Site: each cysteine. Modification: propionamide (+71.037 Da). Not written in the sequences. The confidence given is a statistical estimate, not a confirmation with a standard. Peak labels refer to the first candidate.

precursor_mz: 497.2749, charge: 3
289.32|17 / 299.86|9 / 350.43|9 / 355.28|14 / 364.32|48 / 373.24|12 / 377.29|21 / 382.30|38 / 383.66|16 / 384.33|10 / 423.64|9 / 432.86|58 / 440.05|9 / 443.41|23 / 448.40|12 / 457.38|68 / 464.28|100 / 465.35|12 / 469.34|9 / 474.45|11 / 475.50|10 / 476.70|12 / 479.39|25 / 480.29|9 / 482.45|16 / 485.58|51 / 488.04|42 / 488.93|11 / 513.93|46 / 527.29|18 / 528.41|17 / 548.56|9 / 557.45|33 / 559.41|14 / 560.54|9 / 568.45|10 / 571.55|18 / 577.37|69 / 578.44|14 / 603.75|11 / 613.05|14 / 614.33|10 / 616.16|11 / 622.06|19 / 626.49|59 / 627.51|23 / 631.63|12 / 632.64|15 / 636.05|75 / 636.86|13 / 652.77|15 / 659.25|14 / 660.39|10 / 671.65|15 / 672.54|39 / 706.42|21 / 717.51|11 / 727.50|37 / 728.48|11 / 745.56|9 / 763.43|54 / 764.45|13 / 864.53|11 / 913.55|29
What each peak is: 377.29 [y3], 464.28 [y4], 577.37 [y5], 289.32 [y5^2], 706.42 [y6], 763.43 [y7], 382.30 [y7^2], 864.53 [y8], 432.86 [y8^2], 482.45 [y9^2], 568.45 [y11^2], 355.28 [b3], 527.29 [b5], 626.49 [b6], 727.50 [b7], 364.32 [b7^2], 913.55 [b9], 457.38 [b9^2], 513.93 [b10^2], 557.45 [b11^2], 622.06 [b12^2], 672.54 [b13^2], 465.35 [y4 iso1], 578.44 [y5 iso1], 627.51 [b6 iso1], 728.48 [b7 iso1], 764.45 [y7 iso1]
Top candidate: KILGDVTGEISETK, probability 99%
Chemical formula: C64H112N16O24; Share of listed intensity explained: 60%; Cleavages seen: 10 of 13; Observed mass: 1488.803 Da; Residues the ladder does not order: K1-L3, G4-D5

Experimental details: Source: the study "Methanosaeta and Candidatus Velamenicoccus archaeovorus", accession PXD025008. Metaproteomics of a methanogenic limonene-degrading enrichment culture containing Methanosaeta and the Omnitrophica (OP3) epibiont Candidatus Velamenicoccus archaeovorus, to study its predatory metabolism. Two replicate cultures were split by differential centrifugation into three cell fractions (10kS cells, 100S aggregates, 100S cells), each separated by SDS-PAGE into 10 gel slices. Experimental condition: run type: fraction series; organism: Methanosaeta and Candidatus Velamenicoccus archaeovorus (enrichment culture); material: cells; medium: methanogenic medium with limonene as carbon source; fraction: gel slice 10. The peptides come from proteins digested with trypsin. Precursors were fragmented using CID; instrument: LTQ Orbitrap Velos. Fragment tolerance: 0.5 m/z.